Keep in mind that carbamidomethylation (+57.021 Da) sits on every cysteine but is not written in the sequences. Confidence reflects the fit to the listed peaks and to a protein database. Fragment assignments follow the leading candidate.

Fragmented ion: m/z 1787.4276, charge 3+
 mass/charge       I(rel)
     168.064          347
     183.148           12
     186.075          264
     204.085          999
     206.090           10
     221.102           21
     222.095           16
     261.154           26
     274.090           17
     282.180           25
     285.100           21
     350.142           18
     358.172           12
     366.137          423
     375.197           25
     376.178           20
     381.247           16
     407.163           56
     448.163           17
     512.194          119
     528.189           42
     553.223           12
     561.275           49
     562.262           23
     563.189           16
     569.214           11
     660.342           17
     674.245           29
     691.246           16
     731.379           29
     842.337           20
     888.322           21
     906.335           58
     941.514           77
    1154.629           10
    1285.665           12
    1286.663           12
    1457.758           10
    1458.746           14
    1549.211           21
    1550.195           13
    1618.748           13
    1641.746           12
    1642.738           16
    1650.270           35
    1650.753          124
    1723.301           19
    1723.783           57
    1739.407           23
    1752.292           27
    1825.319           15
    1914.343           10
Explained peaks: -
Candidate: not identified

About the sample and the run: Digested with trypsin. Fragmentation by HCD.